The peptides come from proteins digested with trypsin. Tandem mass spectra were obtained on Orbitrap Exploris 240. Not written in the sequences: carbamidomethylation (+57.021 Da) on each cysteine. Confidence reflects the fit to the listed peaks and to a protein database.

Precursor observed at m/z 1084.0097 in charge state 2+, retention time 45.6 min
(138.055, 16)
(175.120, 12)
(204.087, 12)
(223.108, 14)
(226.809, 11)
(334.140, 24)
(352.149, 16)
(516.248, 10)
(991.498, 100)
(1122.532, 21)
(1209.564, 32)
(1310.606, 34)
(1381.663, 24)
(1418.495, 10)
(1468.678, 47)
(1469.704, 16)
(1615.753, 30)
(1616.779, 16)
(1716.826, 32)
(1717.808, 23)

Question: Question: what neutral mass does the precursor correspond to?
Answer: By the relation M = (m/z − 1.00728) × 2, M is 2166.005 Da.

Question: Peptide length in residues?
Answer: A total of 20 residues.

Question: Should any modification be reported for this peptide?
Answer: No.

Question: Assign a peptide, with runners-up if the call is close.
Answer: SYTVTFSATSMPSNTNVFGR (prob. 0.99)

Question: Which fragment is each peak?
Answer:
175.120: y1 +R
991.498: y9
1122.532: y10 +M
1209.564: y11 +S
1310.606: y12 +T
1381.663: y13 +A
1468.678: y14 +S
1615.753: y15 +F
1716.826: y16 +T
352.149: b3 +SYT
334.140: b3-H2O
223.108: a2

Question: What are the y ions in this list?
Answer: y1, y9, y10, y11, y12, y13, y14, y15 and y16.